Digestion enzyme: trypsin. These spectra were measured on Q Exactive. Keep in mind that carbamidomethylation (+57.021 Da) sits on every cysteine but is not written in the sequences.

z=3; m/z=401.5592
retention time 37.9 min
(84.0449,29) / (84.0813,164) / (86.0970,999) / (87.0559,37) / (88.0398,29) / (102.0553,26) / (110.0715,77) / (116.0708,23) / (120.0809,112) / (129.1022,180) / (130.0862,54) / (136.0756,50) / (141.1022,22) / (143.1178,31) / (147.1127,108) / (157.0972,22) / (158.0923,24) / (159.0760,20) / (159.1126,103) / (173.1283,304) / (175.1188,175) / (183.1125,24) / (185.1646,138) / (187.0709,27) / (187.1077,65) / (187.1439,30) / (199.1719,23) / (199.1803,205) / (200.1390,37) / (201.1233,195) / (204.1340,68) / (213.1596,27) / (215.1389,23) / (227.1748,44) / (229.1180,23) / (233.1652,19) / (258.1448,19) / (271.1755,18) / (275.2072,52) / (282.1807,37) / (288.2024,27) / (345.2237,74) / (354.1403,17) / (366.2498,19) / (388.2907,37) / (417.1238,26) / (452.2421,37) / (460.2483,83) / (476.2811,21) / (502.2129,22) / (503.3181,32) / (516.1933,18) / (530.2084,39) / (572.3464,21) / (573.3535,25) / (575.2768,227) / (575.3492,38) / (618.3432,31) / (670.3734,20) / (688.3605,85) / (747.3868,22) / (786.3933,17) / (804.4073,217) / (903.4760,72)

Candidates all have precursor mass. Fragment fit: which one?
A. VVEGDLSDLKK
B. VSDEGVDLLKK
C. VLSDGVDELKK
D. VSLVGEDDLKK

The answer is D. Matched b and y fragment ions: 4 for A, 4 for B, 6 for C and 10 for D.

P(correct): 0.99
Annotation: y1 = 147.1127; y2 = 275.2072; y3 = 388.2907; y4 = 503.3181; y5 = 618.3432; y6 = 747.3868; y7 = 804.4073; y8 = 903.4760; y8++ = 452.2421; b2 = 187.1077; y1-H2O = 129.1022; y1-NH3 = 130.0862; y7-H2O = 786.3933; b3-H2O = 282.1807; a2 = 159.1126; GEDD internal = 417.1238; immonium E-H2O = 84.0449; immonium K-NH3 = 84.0813; immonium L/I = 86.0970; immonium D = 88.0398; immonium E = 102.0553